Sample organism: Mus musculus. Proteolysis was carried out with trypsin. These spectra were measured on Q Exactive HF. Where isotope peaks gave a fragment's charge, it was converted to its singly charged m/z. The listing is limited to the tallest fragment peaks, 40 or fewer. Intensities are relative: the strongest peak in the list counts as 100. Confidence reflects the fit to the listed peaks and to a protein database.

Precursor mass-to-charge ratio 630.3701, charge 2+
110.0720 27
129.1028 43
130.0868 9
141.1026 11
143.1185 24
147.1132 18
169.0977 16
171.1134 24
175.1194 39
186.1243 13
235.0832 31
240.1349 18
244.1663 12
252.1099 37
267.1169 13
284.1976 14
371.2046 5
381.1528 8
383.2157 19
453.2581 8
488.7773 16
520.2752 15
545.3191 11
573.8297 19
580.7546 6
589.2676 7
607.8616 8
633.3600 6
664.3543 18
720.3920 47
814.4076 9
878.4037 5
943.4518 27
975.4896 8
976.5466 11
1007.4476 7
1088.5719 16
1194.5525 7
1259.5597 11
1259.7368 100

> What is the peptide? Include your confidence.
LGLAK(+57.02)SIHHAR - 90%

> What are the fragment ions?
imm. H = 110.0720, a2 = 143.1185, b2 = 171.1134, y1 = 175.1194, b3 = 284.1976, y3 = 383.2157, y7++ = 453.2581, y8++ = 488.7773, y4 = 520.2752, y9++ = 545.3191, y10++ = 573.8297, y5 = 633.3600, y6 = 720.3920, y8 = 976.5466, parent = 1259.7368

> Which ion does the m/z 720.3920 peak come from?
Identity of m/z 720.3920: y6 - the last 6 residues (SIHHAR), charge 1+.

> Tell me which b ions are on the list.
b2 and b3.

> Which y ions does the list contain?
y1, y3, y4, y5, y6, y7, y8, y9 and y10.